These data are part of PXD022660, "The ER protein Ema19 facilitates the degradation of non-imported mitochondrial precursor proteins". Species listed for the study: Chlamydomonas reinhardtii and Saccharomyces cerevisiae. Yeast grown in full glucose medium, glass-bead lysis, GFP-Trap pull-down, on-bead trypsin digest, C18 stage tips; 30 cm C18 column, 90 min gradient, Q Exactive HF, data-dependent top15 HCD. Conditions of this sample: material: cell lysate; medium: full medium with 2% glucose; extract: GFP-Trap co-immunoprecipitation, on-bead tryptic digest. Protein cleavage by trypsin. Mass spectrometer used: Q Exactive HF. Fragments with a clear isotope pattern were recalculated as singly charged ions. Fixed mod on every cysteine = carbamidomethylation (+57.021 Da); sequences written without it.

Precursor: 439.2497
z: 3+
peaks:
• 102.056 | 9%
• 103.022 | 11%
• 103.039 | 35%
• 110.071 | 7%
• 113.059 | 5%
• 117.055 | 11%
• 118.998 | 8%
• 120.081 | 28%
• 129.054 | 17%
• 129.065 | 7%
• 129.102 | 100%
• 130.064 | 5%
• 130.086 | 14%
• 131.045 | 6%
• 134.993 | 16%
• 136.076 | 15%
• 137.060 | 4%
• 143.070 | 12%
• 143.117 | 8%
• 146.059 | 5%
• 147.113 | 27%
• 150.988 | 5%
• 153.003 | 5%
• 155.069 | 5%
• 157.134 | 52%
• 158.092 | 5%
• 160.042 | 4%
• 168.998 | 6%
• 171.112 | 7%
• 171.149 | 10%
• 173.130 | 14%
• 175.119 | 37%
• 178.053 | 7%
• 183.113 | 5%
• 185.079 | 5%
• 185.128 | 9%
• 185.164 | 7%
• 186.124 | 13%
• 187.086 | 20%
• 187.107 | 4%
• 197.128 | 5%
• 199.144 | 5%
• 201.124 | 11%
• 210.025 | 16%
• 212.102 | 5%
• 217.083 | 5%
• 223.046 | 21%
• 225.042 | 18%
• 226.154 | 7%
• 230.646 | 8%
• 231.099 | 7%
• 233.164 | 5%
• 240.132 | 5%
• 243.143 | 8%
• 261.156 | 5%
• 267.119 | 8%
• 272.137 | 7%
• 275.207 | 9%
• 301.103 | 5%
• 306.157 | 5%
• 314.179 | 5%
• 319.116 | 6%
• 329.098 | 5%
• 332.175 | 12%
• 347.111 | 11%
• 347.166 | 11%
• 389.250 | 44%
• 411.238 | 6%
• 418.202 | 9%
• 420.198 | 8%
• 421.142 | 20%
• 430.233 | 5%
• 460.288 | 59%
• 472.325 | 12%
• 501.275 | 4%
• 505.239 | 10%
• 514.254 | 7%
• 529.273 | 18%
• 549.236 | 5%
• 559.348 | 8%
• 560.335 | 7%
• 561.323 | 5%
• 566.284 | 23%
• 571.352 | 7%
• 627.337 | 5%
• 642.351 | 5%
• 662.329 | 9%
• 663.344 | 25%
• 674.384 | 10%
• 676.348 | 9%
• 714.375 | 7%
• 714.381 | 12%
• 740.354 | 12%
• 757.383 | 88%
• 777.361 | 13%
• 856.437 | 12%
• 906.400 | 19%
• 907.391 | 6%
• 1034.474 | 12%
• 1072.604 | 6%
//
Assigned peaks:
102.06 imm(E)
129.10 y1-H2O
130.09 y1-NH3
131.05 b1
147.11 y1
230.65 y5++
243.14 int GGK
275.21 y2
314.18 int AGGK
389.25 y4
460.29 y5
501.28 a4
529.27 b4
559.35 y6
642.35 b5
674.38 y7
740.35 b6-NH3
757.38 b6
856.44 b7
1072.60 y10
Suggested sequence: [Carbamyl]-SIREIDVAGGKK, 0.75